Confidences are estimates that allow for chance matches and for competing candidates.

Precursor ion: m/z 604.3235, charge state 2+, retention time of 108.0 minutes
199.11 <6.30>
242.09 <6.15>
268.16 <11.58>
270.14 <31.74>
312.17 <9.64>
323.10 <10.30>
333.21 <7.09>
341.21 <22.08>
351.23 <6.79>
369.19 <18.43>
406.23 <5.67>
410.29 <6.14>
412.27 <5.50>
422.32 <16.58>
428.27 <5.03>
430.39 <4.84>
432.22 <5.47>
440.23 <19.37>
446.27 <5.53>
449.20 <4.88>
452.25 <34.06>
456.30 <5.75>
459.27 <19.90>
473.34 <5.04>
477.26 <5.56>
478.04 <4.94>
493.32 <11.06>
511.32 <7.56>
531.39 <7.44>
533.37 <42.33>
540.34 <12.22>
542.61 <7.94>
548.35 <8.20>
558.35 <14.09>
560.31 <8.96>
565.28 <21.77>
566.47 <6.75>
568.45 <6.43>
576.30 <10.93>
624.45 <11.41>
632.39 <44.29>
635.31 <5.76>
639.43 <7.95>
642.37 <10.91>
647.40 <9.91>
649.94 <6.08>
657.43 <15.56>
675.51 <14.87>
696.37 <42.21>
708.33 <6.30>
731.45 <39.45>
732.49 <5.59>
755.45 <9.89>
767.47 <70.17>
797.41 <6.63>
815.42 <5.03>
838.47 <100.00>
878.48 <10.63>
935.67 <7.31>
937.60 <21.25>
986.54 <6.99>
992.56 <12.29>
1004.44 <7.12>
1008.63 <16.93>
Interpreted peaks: 333.21 = y(3) | 446.27 = y(4) | 533.37 = y(5) | 632.39 = y(6) | 731.45 = y(7) | 878.48 = y(8) | 440.23 = y(8)^2+ | 935.67 = y(9) | 992.56 = y(10) | 540.34 = y(11)^2+ | 477.26 = b(6) | 576.30 = b(7) | 675.51 = b(8) | 1004.44 = b(11) | 428.27 = y(4)-H2O | 199.11 = b(3)-NH3 | 312.17 = b(5)-H2O | 459.27 = b(6)-H2O | 558.35 = b(7)-H2O | 657.43 = b(8)-H2O | 986.54 = b(11)-H2O | 449.20 = a(6) | 548.35 = a(7) | 647.40 = a(8) | 732.49 = y(7) iso1
Peptide: AGSGGFVVSLEGK
How sure: confident, 99%
Formula: C53H86N14O18
Theoretical neutral mass: 1206.6245 Da
Precursor mass error: +6.6 ppm
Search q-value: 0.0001
Measured neutral mass: 1206.632 Da
Residues the ladder does not order: A1-G2, G12-K13

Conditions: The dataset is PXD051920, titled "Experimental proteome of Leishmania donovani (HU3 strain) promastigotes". Biological source: Leishmania donovani. Sample conditions: strain: HU3; material: promastigote cells; time: mid-logarithmic growth phase; medium: RPMI with 10% fetal bovine serum and hemin. The digest was prepared with trypsin. The instrument used was LTQ Orbitrap Velos. Expect fragment mass errors of up to 0.5 m/z.